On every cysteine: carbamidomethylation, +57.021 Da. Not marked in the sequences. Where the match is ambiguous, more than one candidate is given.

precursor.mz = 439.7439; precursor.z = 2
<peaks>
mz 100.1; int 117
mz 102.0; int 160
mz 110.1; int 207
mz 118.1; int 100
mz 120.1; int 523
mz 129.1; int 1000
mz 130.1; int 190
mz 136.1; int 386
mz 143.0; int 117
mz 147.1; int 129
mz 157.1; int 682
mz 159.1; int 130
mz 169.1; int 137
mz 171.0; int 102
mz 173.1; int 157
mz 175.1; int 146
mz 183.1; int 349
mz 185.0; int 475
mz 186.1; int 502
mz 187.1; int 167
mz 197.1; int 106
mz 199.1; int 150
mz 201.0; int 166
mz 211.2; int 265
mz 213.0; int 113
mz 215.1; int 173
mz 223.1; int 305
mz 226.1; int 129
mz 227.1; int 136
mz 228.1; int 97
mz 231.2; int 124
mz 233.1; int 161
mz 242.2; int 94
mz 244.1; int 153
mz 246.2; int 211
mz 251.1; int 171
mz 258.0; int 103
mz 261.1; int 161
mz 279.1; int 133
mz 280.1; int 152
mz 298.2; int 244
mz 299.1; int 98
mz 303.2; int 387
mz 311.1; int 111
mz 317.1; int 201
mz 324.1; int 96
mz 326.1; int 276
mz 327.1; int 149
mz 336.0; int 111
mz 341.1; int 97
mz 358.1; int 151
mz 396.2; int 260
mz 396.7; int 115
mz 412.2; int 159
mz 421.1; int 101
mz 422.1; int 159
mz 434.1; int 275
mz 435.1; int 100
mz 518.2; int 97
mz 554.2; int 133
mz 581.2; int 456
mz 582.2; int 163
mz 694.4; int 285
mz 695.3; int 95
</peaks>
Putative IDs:
1. SPLFMGKV, 99%
Mods: none; Elemental formula: C41H67N9O10S; Calculated mass: 877.4732 Da; Intensity explained: 32%; Backbone bonds with an ion: 6 of 7; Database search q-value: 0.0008; Protein: Alpha-1-antitrypsin (SERPINA1, P01009); Protein positions: 405-412; Neutral mass: 877.473 Da; Order not shown by the fragments: S1-P2
Matched peaks:
100.1 y1-H2O
118.1 y1
120.1 imm(F)
157.1 a2
185.0 b2
246.2 y2
280.1 b3-H2O
298.2 b3
303.2 y3
434.1 y4
435.1 y4 isotope
581.2 y5
582.2 y5 isotope
694.4 y6
695.3 y6 isotope

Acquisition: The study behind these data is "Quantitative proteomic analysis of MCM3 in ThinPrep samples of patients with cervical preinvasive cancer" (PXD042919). Species sampled: Homo sapiens. Experimental condition: material: cervical cytology cells (ThinPrep liquid-based sample); method: Orbitrap Fusion Lumos, DDA. The protein sample was treated with trypsin for digestion. Fragment masses are of low resolution, good to about 0.5 m/z.